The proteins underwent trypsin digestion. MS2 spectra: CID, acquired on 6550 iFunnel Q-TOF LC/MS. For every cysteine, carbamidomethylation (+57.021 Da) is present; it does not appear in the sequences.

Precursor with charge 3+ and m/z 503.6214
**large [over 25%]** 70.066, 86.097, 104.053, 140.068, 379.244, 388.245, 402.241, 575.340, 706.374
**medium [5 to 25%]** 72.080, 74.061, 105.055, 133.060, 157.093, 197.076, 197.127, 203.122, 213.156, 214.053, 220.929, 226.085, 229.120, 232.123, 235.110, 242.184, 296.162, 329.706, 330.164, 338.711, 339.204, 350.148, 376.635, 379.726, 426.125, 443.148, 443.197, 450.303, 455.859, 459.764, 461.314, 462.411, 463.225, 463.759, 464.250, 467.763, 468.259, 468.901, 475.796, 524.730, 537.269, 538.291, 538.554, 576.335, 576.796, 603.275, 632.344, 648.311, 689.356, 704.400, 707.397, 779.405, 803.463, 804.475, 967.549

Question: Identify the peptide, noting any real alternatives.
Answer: LKHPDLVMDLTVK 0.99

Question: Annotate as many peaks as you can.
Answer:
immonium P 70.066
immonium V 72.080
y1++ 74.061
immonium L/I 86.097
immonium M 104.053
b2 242.184
b5++ 296.162
DLT internal 330.164
b3 379.244
b7++ 402.241
y8++ 459.764
HPDL internal 463.225
b8++ 467.763
y5 575.340
b11++ 632.344
y6-NH3 689.356
b6 704.400
y6 706.374
b7 803.463